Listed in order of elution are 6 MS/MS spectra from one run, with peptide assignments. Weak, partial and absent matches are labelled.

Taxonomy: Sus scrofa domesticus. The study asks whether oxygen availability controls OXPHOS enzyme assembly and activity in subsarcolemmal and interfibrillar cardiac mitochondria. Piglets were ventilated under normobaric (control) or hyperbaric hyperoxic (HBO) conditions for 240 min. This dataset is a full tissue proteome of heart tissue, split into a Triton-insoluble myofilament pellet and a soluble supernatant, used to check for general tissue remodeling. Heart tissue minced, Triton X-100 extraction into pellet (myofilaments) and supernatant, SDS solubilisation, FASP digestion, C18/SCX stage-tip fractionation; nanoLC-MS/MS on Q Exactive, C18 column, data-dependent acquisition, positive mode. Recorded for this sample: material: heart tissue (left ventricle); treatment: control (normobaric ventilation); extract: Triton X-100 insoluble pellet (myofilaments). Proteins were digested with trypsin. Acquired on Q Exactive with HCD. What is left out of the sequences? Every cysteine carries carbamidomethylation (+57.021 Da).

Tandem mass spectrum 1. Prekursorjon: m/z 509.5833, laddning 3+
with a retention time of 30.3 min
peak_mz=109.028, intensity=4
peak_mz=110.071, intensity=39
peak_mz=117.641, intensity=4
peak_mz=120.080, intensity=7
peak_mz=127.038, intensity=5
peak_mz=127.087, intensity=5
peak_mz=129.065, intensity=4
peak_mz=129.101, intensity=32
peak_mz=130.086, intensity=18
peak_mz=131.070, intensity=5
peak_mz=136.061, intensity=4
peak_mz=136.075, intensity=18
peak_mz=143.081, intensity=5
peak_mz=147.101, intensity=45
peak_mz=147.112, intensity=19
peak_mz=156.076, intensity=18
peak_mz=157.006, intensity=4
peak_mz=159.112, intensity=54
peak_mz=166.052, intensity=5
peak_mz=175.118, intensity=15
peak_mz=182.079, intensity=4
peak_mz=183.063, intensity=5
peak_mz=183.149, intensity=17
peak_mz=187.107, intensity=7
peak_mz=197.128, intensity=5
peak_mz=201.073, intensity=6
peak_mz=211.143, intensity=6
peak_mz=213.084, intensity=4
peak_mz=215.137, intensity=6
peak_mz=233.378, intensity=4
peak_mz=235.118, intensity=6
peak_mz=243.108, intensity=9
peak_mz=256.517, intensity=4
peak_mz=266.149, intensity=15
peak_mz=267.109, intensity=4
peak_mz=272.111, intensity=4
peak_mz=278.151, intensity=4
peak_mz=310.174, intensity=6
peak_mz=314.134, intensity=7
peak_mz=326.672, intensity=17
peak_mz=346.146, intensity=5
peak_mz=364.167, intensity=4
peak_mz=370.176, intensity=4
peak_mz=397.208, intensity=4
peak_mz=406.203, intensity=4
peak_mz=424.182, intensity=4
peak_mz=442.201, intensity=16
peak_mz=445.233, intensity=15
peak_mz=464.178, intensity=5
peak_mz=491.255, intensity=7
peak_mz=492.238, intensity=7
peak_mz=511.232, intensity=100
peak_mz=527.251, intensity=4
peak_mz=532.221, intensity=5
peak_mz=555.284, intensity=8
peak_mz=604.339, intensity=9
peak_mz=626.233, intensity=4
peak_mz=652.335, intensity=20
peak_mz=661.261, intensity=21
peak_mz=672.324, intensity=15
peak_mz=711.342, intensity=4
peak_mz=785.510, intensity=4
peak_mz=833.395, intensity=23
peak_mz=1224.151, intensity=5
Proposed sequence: GHHEAELTPLAQSH
Confidence: 99%
Error: +0.5 ppm | Intensity explained: 21% | Measured neutral mass: 1525.728 Da | Peptide ends: one end was not made by the enzyme
Annotation:
peak_mz=109.028, intensity=4, assignment=?
peak_mz=110.071, intensity=39, assignment=immonium H
peak_mz=117.641, intensity=4, assignment=?
peak_mz=120.080, intensity=7, assignment=?
peak_mz=127.038, intensity=5, assignment=?
peak_mz=127.087, intensity=5, assignment=?
peak_mz=129.065, intensity=4, assignment=?
peak_mz=129.101, intensity=32, assignment=?
peak_mz=130.086, intensity=18, assignment=?
peak_mz=131.070, intensity=5, assignment=?
peak_mz=136.061, intensity=4, assignment=?
peak_mz=136.075, intensity=18, assignment=?
peak_mz=143.081, intensity=5, assignment=?
peak_mz=147.101, intensity=45, assignment=?
peak_mz=147.112, intensity=19, assignment=?
peak_mz=156.076, intensity=18, assignment=y1
peak_mz=157.006, intensity=4, assignment=?
peak_mz=159.112, intensity=54, assignment=?
peak_mz=166.052, intensity=5, assignment=?
peak_mz=175.118, intensity=15, assignment=?
peak_mz=182.079, intensity=4, assignment=?
peak_mz=183.063, intensity=5, assignment=?
peak_mz=183.149, intensity=17, assignment=?
peak_mz=187.107, intensity=7, assignment=?
peak_mz=197.128, intensity=5, assignment=?
peak_mz=201.073, intensity=6, assignment=?
peak_mz=211.143, intensity=6, assignment=?
peak_mz=213.084, intensity=4, assignment=?
peak_mz=215.137, intensity=6, assignment=?
peak_mz=233.378, intensity=4, assignment=?
peak_mz=235.118, intensity=6, assignment=?
peak_mz=243.108, intensity=9, assignment=y2
peak_mz=256.517, intensity=4, assignment=?
peak_mz=266.149, intensity=15, assignment=?
peak_mz=267.109, intensity=4, assignment=?
peak_mz=272.111, intensity=4, assignment=?
peak_mz=278.151, intensity=4, assignment=?
peak_mz=310.174, intensity=6, assignment=?
peak_mz=314.134, intensity=7, assignment=b3-H2O
peak_mz=326.672, intensity=17, assignment=y6²⁺
peak_mz=346.146, intensity=5, assignment=?
peak_mz=364.167, intensity=4, assignment=?
peak_mz=370.176, intensity=4, assignment=?
peak_mz=397.208, intensity=4, assignment=?
peak_mz=406.203, intensity=4, assignment=?
peak_mz=424.182, intensity=4, assignment=?
peak_mz=442.201, intensity=16, assignment=y4
peak_mz=445.233, intensity=15, assignment=?
peak_mz=464.178, intensity=5, assignment=?
peak_mz=491.255, intensity=7, assignment=?
peak_mz=492.238, intensity=7, assignment=?
peak_mz=511.232, intensity=100, assignment=?
peak_mz=527.251, intensity=4, assignment=?
peak_mz=532.221, intensity=5, assignment=b5
peak_mz=555.284, intensity=8, assignment=y5
peak_mz=604.339, intensity=9, assignment=?
peak_mz=626.233, intensity=4, assignment=?
peak_mz=652.335, intensity=20, assignment=y6
peak_mz=661.261, intensity=21, assignment=b6
peak_mz=672.324, intensity=15, assignment=?
peak_mz=711.342, intensity=4, assignment=?
peak_mz=785.510, intensity=4, assignment=?
peak_mz=833.395, intensity=23, assignment=?
peak_mz=1224.151, intensity=5, assignment=?

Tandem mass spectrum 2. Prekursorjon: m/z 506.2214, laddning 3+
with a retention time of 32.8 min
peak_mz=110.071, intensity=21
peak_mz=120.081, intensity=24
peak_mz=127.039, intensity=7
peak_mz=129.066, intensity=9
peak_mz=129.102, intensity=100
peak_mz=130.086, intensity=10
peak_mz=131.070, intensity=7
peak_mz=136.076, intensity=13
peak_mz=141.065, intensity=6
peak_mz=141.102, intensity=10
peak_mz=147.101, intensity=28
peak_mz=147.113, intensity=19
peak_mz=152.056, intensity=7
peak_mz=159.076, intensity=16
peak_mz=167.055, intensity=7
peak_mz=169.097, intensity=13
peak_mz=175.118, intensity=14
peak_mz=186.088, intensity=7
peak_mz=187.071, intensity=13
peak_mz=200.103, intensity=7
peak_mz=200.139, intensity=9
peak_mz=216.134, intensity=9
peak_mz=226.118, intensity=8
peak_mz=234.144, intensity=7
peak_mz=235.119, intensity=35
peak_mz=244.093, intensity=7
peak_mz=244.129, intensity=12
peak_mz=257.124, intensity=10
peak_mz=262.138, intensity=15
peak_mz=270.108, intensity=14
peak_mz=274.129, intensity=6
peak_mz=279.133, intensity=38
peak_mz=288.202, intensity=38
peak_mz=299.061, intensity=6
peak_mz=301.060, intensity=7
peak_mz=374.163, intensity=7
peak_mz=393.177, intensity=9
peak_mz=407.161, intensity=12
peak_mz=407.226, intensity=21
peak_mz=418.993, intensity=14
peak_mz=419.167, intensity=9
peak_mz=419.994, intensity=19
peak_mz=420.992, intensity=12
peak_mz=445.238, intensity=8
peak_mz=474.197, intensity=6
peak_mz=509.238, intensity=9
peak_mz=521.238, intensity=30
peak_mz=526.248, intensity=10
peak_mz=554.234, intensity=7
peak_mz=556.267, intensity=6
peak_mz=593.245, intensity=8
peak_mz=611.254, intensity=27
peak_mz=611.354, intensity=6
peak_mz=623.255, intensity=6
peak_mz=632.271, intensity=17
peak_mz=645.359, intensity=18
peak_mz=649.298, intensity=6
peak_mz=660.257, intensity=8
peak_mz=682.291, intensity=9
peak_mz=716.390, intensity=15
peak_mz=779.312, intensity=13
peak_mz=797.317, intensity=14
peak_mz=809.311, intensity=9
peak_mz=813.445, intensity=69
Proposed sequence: HPGDFGADAQGAMS[Formyl]K
Confidence: 90%
Error: +0.7 ppm | Intensity explained: 45% | Measured neutral mass: 1515.642 Da
Annotation:
peak_mz=110.071, intensity=21, assignment=immonium H
peak_mz=120.081, intensity=24, assignment=immonium F
peak_mz=127.039, intensity=7, assignment=?
peak_mz=129.066, intensity=9, assignment=?
peak_mz=129.102, intensity=100, assignment=y1-H2O
peak_mz=130.086, intensity=10, assignment=y1-NH3
peak_mz=131.070, intensity=7, assignment=?
peak_mz=136.076, intensity=13, assignment=?
peak_mz=141.065, intensity=6, assignment=?
peak_mz=141.102, intensity=10, assignment=?
peak_mz=147.101, intensity=28, assignment=?
peak_mz=147.113, intensity=19, assignment=y1
peak_mz=152.056, intensity=7, assignment=?
peak_mz=159.076, intensity=16, assignment=?
peak_mz=167.055, intensity=7, assignment=?
peak_mz=169.097, intensity=13, assignment=?
peak_mz=175.118, intensity=14, assignment=?
peak_mz=186.088, intensity=7, assignment=?
peak_mz=187.071, intensity=13, assignment=?
peak_mz=200.103, intensity=7, assignment=?
peak_mz=200.139, intensity=9, assignment=?
peak_mz=216.134, intensity=9, assignment=?
peak_mz=226.118, intensity=8, assignment=?
peak_mz=234.144, intensity=7, assignment=?
peak_mz=235.119, intensity=35, assignment=b2
peak_mz=244.093, intensity=7, assignment=int(GAD)
peak_mz=244.129, intensity=12, assignment=y2-H2O
peak_mz=257.124, intensity=10, assignment=int(AQG)
peak_mz=262.138, intensity=15, assignment=y2
peak_mz=270.108, intensity=14, assignment=int(PGD)
peak_mz=274.129, intensity=6, assignment=b3-H2O
peak_mz=279.133, intensity=38, assignment=?
peak_mz=288.202, intensity=38, assignment=?
peak_mz=299.061, intensity=6, assignment=?
peak_mz=301.060, intensity=7, assignment=?
peak_mz=374.163, intensity=7, assignment=?
peak_mz=393.177, intensity=9, assignment=y3
peak_mz=407.161, intensity=12, assignment=b4
peak_mz=407.226, intensity=21, assignment=?
peak_mz=418.993, intensity=14, assignment=?
peak_mz=419.167, intensity=9, assignment=?
peak_mz=419.994, intensity=19, assignment=?
peak_mz=420.992, intensity=12, assignment=?
peak_mz=445.238, intensity=8, assignment=?
peak_mz=474.197, intensity=6, assignment=int(PGDFG)
peak_mz=509.238, intensity=9, assignment=?
peak_mz=521.238, intensity=30, assignment=y5
peak_mz=526.248, intensity=10, assignment=?
peak_mz=554.234, intensity=7, assignment=b5
peak_mz=556.267, intensity=6, assignment=?
peak_mz=593.245, intensity=8, assignment=b6-H2O
peak_mz=611.254, intensity=27, assignment=b6
peak_mz=611.354, intensity=6, assignment=?
peak_mz=623.255, intensity=6, assignment=?
peak_mz=632.271, intensity=17, assignment=y6-NH3
peak_mz=645.359, intensity=18, assignment=?
peak_mz=649.298, intensity=6, assignment=y6
peak_mz=660.257, intensity=8, assignment=?
peak_mz=682.291, intensity=9, assignment=b7
peak_mz=716.390, intensity=15, assignment=?
peak_mz=779.312, intensity=13, assignment=b8-H2O
peak_mz=797.317, intensity=14, assignment=b8
peak_mz=809.311, intensity=9, assignment=?
peak_mz=813.445, intensity=69, assignment=?

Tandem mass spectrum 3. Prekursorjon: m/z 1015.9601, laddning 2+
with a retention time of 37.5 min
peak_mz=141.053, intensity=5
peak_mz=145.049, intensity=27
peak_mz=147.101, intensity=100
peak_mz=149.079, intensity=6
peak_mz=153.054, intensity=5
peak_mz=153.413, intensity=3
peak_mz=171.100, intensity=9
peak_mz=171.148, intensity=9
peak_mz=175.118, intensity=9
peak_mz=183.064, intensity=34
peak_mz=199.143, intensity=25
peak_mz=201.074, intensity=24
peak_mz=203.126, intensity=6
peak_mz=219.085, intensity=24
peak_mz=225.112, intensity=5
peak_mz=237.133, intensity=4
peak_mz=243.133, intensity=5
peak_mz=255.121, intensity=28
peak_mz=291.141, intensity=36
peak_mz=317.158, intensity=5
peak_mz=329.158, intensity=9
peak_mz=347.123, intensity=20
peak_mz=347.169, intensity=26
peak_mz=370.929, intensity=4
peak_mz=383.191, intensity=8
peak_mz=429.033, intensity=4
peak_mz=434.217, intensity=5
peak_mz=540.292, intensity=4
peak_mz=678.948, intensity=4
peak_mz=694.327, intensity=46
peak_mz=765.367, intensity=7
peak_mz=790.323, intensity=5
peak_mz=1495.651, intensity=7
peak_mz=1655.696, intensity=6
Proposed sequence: VVLCGGTESM[Oxidation]SQAPYCVR picked at isotope +1
Confidence: 90%
Intensity explained: 19% | Taxon: Sus scrofa | Measured neutral mass: 2029.906 Da (M+1 peak)
Annotation:
peak_mz=141.053, intensity=5, assignment=?
peak_mz=145.049, intensity=27, assignment=?
peak_mz=147.101, intensity=100, assignment=?
peak_mz=149.079, intensity=6, assignment=?
peak_mz=153.054, intensity=5, assignment=?
peak_mz=153.413, intensity=3, assignment=?
peak_mz=171.100, intensity=9, assignment=?
peak_mz=171.148, intensity=9, assignment=a2
peak_mz=175.118, intensity=9, assignment=y1
peak_mz=183.064, intensity=34, assignment=?
peak_mz=199.143, intensity=25, assignment=b2
peak_mz=201.074, intensity=24, assignment=?
peak_mz=203.126, intensity=6, assignment=?
peak_mz=219.085, intensity=24, assignment=?
peak_mz=225.112, intensity=5, assignment=?
peak_mz=237.133, intensity=4, assignment=?
peak_mz=243.133, intensity=5, assignment=?
peak_mz=255.121, intensity=28, assignment=?
peak_mz=291.141, intensity=36, assignment=?
peak_mz=317.158, intensity=5, assignment=?
peak_mz=329.158, intensity=9, assignment=?
peak_mz=347.123, intensity=20, assignment=?
peak_mz=347.169, intensity=26, assignment=?
peak_mz=370.929, intensity=4, assignment=?
peak_mz=383.191, intensity=8, assignment=?
peak_mz=429.033, intensity=4, assignment=?
peak_mz=434.217, intensity=5, assignment=y3
peak_mz=540.292, intensity=4, assignment=?
peak_mz=678.948, intensity=4, assignment=?
peak_mz=694.327, intensity=46, assignment=y5
peak_mz=765.367, intensity=7, assignment=y6
peak_mz=790.323, intensity=5, assignment=?
peak_mz=1495.651, intensity=7, assignment=?
peak_mz=1655.696, intensity=6, assignment=?

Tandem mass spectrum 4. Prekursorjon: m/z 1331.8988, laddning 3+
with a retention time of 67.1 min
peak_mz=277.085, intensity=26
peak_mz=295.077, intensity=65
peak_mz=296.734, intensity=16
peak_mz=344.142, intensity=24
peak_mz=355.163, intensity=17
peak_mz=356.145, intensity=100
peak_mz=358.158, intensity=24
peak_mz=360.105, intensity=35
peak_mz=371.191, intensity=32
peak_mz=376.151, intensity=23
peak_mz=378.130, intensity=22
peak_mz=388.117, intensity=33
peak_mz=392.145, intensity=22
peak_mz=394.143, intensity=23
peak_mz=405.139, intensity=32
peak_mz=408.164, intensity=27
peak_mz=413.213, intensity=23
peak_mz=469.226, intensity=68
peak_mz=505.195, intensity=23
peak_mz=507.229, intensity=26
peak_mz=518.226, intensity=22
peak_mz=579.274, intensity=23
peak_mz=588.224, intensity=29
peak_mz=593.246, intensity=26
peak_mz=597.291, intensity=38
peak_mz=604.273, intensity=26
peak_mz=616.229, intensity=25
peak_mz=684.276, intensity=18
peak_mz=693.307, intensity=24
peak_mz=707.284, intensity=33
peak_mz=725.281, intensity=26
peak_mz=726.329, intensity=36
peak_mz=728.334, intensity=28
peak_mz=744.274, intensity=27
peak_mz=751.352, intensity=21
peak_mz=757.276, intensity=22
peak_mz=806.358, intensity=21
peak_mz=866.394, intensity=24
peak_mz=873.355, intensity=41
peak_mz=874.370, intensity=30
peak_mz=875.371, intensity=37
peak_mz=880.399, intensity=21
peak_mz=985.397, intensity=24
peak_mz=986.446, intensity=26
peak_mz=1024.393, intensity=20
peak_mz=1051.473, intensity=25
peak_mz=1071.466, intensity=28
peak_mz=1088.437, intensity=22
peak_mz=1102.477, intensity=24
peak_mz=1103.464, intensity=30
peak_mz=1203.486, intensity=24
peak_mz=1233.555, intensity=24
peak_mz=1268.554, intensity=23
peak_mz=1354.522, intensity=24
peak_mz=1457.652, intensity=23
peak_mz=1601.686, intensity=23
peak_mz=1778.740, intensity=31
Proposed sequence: M[Oxidation]ETEQPEETFPNTETN[Deamidated]GEFGKRPAEDMEEEQAFK picked at isotope +1
Confidence: 40%
Alternatives: M[Oxidation]ETEQPEETFPN[Deamidated]TETNGEFGKRPAEDMEEEQAFK picked at isotope +1 [10%]; none of these [50%]
Measured neutral mass: 3992.675 Da (M+1 peak)
Annotation for the first candidate:
peak_mz=277.085, intensity=26, assignment=b2
peak_mz=295.077, intensity=65, assignment=?
peak_mz=296.734, intensity=16, assignment=?
peak_mz=344.142, intensity=24, assignment=?
peak_mz=355.163, intensity=17, assignment=?
peak_mz=356.145, intensity=100, assignment=?
peak_mz=358.158, intensity=24, assignment=?
peak_mz=360.105, intensity=35, assignment=?
peak_mz=371.191, intensity=32, assignment=?
peak_mz=376.151, intensity=23, assignment=?
peak_mz=378.130, intensity=22, assignment=b3
peak_mz=388.117, intensity=33, assignment=?
peak_mz=392.145, intensity=22, assignment=?
peak_mz=394.143, intensity=23, assignment=?
peak_mz=405.139, intensity=32, assignment=?
peak_mz=408.164, intensity=27, assignment=?
peak_mz=413.213, intensity=23, assignment=?
peak_mz=469.226, intensity=68, assignment=?
peak_mz=505.195, intensity=23, assignment=?
peak_mz=507.229, intensity=26, assignment=?
peak_mz=518.226, intensity=22, assignment=?
peak_mz=579.274, intensity=23, assignment=?
peak_mz=588.224, intensity=29, assignment=?
peak_mz=593.246, intensity=26, assignment=?
peak_mz=597.291, intensity=38, assignment=?
peak_mz=604.273, intensity=26, assignment=?
peak_mz=616.229, intensity=25, assignment=?
peak_mz=684.276, intensity=18, assignment=?
peak_mz=693.307, intensity=24, assignment=?
peak_mz=707.284, intensity=33, assignment=?
peak_mz=725.281, intensity=26, assignment=?
peak_mz=726.329, intensity=36, assignment=?
peak_mz=728.334, intensity=28, assignment=?
peak_mz=744.274, intensity=27, assignment=?
peak_mz=751.352, intensity=21, assignment=y6
peak_mz=757.276, intensity=22, assignment=?
peak_mz=806.358, intensity=21, assignment=?
peak_mz=866.394, intensity=24, assignment=?
peak_mz=873.355, intensity=41, assignment=?
peak_mz=874.370, intensity=30, assignment=?
peak_mz=875.371, intensity=37, assignment=?
peak_mz=880.399, intensity=21, assignment=y7
peak_mz=985.397, intensity=24, assignment=?
peak_mz=986.446, intensity=26, assignment=?
peak_mz=1024.393, intensity=20, assignment=?
peak_mz=1051.473, intensity=25, assignment=?
peak_mz=1071.466, intensity=28, assignment=?
peak_mz=1088.437, intensity=22, assignment=?
peak_mz=1102.477, intensity=24, assignment=?
peak_mz=1103.464, intensity=30, assignment=?
peak_mz=1203.486, intensity=24, assignment=?
peak_mz=1233.555, intensity=24, assignment=?
peak_mz=1268.554, intensity=23, assignment=?
peak_mz=1354.522, intensity=24, assignment=?
peak_mz=1457.652, intensity=23, assignment=?
peak_mz=1601.686, intensity=23, assignment=?
peak_mz=1778.740, intensity=31, assignment=?

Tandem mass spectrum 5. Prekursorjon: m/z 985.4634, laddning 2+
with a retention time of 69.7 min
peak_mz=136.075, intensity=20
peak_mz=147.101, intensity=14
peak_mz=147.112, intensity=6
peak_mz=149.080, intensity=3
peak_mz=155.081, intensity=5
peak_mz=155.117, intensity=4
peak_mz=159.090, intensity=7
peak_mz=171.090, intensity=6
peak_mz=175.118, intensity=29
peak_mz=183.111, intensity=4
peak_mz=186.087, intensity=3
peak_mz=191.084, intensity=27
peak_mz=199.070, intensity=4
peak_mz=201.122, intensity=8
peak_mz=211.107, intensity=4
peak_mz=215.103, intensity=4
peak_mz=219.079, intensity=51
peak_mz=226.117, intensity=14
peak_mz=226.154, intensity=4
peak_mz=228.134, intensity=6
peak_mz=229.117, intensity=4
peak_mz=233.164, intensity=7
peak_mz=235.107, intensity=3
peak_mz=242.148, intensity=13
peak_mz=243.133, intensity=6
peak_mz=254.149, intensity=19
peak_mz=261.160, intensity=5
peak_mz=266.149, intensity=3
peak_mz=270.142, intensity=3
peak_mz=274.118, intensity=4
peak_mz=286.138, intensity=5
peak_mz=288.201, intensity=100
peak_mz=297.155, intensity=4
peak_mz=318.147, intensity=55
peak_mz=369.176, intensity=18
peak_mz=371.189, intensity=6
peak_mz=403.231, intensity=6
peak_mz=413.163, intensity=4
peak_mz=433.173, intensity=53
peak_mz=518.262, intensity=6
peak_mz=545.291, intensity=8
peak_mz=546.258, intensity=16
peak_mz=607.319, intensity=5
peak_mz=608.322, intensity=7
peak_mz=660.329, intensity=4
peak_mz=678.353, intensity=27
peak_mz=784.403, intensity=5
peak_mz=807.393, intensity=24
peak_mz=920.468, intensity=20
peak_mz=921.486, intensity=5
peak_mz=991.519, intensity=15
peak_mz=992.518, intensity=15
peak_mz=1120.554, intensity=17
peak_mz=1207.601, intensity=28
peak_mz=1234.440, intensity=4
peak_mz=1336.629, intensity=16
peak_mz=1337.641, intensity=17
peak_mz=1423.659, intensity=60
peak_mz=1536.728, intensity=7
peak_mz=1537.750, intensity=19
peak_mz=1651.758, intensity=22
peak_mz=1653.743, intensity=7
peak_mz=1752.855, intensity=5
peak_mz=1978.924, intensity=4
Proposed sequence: M[Oxidation]AVDISESEAIEAGFDLR picked at isotope +1
Confidence: 99%
Intensity explained: 78% | Measured neutral mass: 1968.912 Da (M+1 peak)
Annotation:
peak_mz=136.075, intensity=20, assignment=?
peak_mz=147.101, intensity=14, assignment=?
peak_mz=147.112, intensity=6, assignment=?
peak_mz=149.080, intensity=3, assignment=?
peak_mz=155.081, intensity=5, assignment=b2-CH4SO
peak_mz=155.117, intensity=4, assignment=?
peak_mz=159.090, intensity=7, assignment=?
peak_mz=171.090, intensity=6, assignment=?
peak_mz=175.118, intensity=29, assignment=y1
peak_mz=183.111, intensity=4, assignment=int(IS-H2O)
peak_mz=186.087, intensity=3, assignment=?
peak_mz=191.084, intensity=27, assignment=a2
peak_mz=199.070, intensity=4, assignment=?
peak_mz=201.122, intensity=8, assignment=int(IS)
peak_mz=211.107, intensity=4, assignment=?
peak_mz=215.103, intensity=4, assignment=int(VD)
peak_mz=219.079, intensity=51, assignment=b2
peak_mz=226.117, intensity=14, assignment=?
peak_mz=226.154, intensity=4, assignment=?
peak_mz=228.134, intensity=6, assignment=?
peak_mz=229.117, intensity=4, assignment=int(DI)
peak_mz=233.164, intensity=7, assignment=?
peak_mz=235.107, intensity=3, assignment=?
peak_mz=242.148, intensity=13, assignment=?
peak_mz=243.133, intensity=6, assignment=int(IE)
peak_mz=254.149, intensity=19, assignment=b3-CH4SO
peak_mz=261.160, intensity=5, assignment=?
peak_mz=266.149, intensity=3, assignment=?
peak_mz=270.142, intensity=3, assignment=?
peak_mz=274.118, intensity=4, assignment=?
peak_mz=286.138, intensity=5, assignment=int(AVD)
peak_mz=288.201, intensity=100, assignment=y2
peak_mz=297.155, intensity=4, assignment=?
peak_mz=318.147, intensity=55, assignment=b3
peak_mz=369.176, intensity=18, assignment=b4-CH4SO
peak_mz=371.189, intensity=6, assignment=int(IEAG)
peak_mz=403.231, intensity=6, assignment=y3
peak_mz=413.163, intensity=4, assignment=?
peak_mz=433.173, intensity=53, assignment=b4
peak_mz=518.262, intensity=6, assignment=a5
peak_mz=545.291, intensity=8, assignment=?
peak_mz=546.258, intensity=16, assignment=b5
peak_mz=607.319, intensity=5, assignment=y5
peak_mz=608.322, intensity=7, assignment=y5 M+1
peak_mz=660.329, intensity=4, assignment=?
peak_mz=678.353, intensity=27, assignment=y6
peak_mz=784.403, intensity=5, assignment=?
peak_mz=807.393, intensity=24, assignment=y7
peak_mz=920.468, intensity=20, assignment=y8
peak_mz=921.486, intensity=5, assignment=?
peak_mz=991.519, intensity=15, assignment=y9
peak_mz=992.518, intensity=15, assignment=y9 M+1
peak_mz=1120.554, intensity=17, assignment=y10
peak_mz=1207.601, intensity=28, assignment=y11
peak_mz=1234.440, intensity=4, assignment=?
peak_mz=1336.629, intensity=16, assignment=y12
peak_mz=1337.641, intensity=17, assignment=y12 M+1
peak_mz=1423.659, intensity=60, assignment=y13
peak_mz=1536.728, intensity=7, assignment=y14
peak_mz=1537.750, intensity=19, assignment=?
peak_mz=1651.758, intensity=22, assignment=y15
peak_mz=1653.743, intensity=7, assignment=?
peak_mz=1752.855, intensity=5, assignment=?
peak_mz=1978.924, intensity=4, assignment=?

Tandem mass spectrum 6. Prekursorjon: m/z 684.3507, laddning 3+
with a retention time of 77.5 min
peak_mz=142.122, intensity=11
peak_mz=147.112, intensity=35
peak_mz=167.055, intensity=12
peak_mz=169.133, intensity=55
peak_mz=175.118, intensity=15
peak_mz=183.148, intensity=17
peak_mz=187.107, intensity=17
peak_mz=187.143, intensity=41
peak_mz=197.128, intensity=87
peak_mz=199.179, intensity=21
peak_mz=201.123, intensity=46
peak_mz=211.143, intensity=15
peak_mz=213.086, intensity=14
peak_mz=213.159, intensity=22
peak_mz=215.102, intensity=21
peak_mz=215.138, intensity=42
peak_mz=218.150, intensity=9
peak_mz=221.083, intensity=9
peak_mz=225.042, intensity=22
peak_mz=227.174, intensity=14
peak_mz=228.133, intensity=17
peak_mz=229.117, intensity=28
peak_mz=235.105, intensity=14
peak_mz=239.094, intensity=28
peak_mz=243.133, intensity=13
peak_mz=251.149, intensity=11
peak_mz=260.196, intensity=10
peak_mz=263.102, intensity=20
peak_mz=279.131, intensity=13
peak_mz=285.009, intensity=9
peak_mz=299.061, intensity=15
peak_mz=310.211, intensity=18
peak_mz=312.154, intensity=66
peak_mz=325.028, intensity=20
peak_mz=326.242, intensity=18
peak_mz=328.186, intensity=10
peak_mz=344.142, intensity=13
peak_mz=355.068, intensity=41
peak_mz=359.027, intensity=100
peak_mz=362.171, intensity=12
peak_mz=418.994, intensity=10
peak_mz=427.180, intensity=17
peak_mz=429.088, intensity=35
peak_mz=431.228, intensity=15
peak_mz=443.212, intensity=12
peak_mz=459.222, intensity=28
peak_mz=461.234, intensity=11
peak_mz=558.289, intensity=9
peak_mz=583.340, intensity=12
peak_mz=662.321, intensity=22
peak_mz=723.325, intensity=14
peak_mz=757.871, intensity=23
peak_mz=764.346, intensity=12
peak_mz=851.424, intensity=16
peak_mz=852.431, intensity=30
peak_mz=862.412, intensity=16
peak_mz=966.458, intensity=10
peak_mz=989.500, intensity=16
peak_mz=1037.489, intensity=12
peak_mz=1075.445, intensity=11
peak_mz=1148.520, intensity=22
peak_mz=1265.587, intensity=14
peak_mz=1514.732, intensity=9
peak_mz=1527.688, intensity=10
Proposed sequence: ITLPVDFVT[Formyl]ADKFDENAK
Confidence: 90%
Error: +2.1 ppm | Intensity explained: 38% | Measured neutral mass: 2050.030 Da
Annotation:
peak_mz=142.122, intensity=11, assignment=?
peak_mz=147.112, intensity=35, assignment=y1
peak_mz=167.055, intensity=12, assignment=?
peak_mz=169.133, intensity=55, assignment=?
peak_mz=175.118, intensity=15, assignment=?
peak_mz=183.148, intensity=17, assignment=?
peak_mz=187.107, intensity=17, assignment=?
peak_mz=187.143, intensity=41, assignment=a2
peak_mz=197.128, intensity=87, assignment=b2-H2O
peak_mz=199.179, intensity=21, assignment=?
peak_mz=201.123, intensity=46, assignment=y2-NH3
peak_mz=211.143, intensity=15, assignment=?
peak_mz=213.086, intensity=14, assignment=?
peak_mz=213.159, intensity=22, assignment=?
peak_mz=215.102, intensity=21, assignment=?
peak_mz=215.138, intensity=42, assignment=b2
peak_mz=218.150, intensity=9, assignment=y2
peak_mz=221.083, intensity=9, assignment=?
peak_mz=225.042, intensity=22, assignment=?
peak_mz=227.174, intensity=14, assignment=?
peak_mz=228.133, intensity=17, assignment=?
peak_mz=229.117, intensity=28, assignment=?
peak_mz=235.105, intensity=14, assignment=?
peak_mz=239.094, intensity=28, assignment=?
peak_mz=243.133, intensity=13, assignment=?
peak_mz=251.149, intensity=11, assignment=?
peak_mz=260.196, intensity=10, assignment=?
peak_mz=263.102, intensity=20, assignment=?
peak_mz=279.131, intensity=13, assignment=?
peak_mz=285.009, intensity=9, assignment=?
peak_mz=299.061, intensity=15, assignment=?
peak_mz=310.211, intensity=18, assignment=b3-H2O
peak_mz=312.154, intensity=66, assignment=int(PVD)
peak_mz=325.028, intensity=20, assignment=?
peak_mz=326.242, intensity=18, assignment=?
peak_mz=328.186, intensity=10, assignment=?
peak_mz=344.142, intensity=13, assignment=?
peak_mz=355.068, intensity=41, assignment=?
peak_mz=359.027, intensity=100, assignment=?
peak_mz=362.171, intensity=12, assignment=y6²⁺
peak_mz=418.994, intensity=10, assignment=?
peak_mz=427.180, intensity=17, assignment=?
peak_mz=429.088, intensity=35, assignment=?
peak_mz=431.228, intensity=15, assignment=?
peak_mz=443.212, intensity=12, assignment=?
peak_mz=459.222, intensity=28, assignment=int(PVDF)
peak_mz=461.234, intensity=11, assignment=y4
peak_mz=558.289, intensity=9, assignment=int(PVDFV)
peak_mz=583.340, intensity=12, assignment=?
peak_mz=662.321, intensity=22, assignment=?
peak_mz=723.325, intensity=14, assignment=y6
peak_mz=757.871, intensity=23, assignment=?
peak_mz=764.346, intensity=12, assignment=y13²⁺
peak_mz=851.424, intensity=16, assignment=y7
peak_mz=852.431, intensity=30, assignment=?
peak_mz=862.412, intensity=16, assignment=y15²⁺
peak_mz=966.458, intensity=10, assignment=y8
peak_mz=989.500, intensity=16, assignment=?
peak_mz=1037.489, intensity=12, assignment=y9
peak_mz=1075.445, intensity=11, assignment=?
peak_mz=1148.520, intensity=22, assignment=y10-H2O
peak_mz=1265.587, intensity=14, assignment=y11
peak_mz=1514.732, intensity=9, assignment=?
peak_mz=1527.688, intensity=10, assignment=y13